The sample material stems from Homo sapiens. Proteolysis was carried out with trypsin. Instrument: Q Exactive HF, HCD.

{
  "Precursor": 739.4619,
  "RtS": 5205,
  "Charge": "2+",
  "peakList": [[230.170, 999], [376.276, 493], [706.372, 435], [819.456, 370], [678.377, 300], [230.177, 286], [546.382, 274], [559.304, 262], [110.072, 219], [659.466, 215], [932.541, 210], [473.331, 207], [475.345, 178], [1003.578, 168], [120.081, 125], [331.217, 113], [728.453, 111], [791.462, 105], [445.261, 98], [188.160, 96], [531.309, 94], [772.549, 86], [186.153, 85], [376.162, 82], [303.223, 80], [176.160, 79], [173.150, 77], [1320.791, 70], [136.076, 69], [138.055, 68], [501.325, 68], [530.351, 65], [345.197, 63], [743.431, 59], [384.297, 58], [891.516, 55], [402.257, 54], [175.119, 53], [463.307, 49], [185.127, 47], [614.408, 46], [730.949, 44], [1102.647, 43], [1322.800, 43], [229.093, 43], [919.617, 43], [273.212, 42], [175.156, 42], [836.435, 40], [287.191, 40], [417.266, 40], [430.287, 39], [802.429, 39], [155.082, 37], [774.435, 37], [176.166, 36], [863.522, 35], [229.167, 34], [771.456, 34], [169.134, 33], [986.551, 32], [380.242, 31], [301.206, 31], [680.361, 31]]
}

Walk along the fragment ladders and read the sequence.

Precursor at m/z 739.4619 and 2+, hence neutral mass 1476.909 Da.

For the y series, read from the C-terminus and start from water plus a proton (19.018):
y1 376.276: +357.258 = K(+229.16)
y2 475.345: +99.069 = V
y3 546.382: +71.037 = A
y4 659.466: +113.084 = L/I
y5 772.549: +113.083 = L/I
y6 919.617: +147.068 = F
Step from the last y ion to MH+: 558.30 = a gap (residues unknown)

b series, read from the N-terminus, beginning at a proton (1.007):
b1 331.217: +330.210 = T with the terminal +229.16
b2 445.261: +114.044 = N
b3 559.304: +114.043 = N
b4 706.372: +147.068 = F
b5 819.456: +113.084 = L/I
b6 932.541: +113.085 = L/I
b7 1003.578: +71.037 = A
b8 1102.647: +99.069 = V
Whole peptide (MH+, less water) minus the last b ion: 357.26 = K(+229.16)

The peptide comes out as (+229.16)-TNNFIIAVK(+229.16), calculated mass 1476.907 Da. Telling L from I takes more than these masses.

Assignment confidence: very strong
Fragment matches:
376.28 y1 +K(+229.16)
475.35 y2 +V
546.38 y3 +A
659.47 y4 +I
772.55 y5 +I
919.62 y6 +F
331.22 b1 +(+229.16)-T
445.26 b2 +N
559.30 b3 +N
706.37 b4 +F
819.46 b5 +I
932.54 b6 +I
1003.58 b7 +A
1102.65 b8 +V
802.43 b5-NH3
986.55 b7-NH3
303.22 a1
417.27 a2
531.31 a3
678.38 a4
791.46 a5
730.95 p-NH3 2+
185.13 int. IA
229.09 int. NN
376.16 int. NNF
120.08 imm. F
230.17 tag ion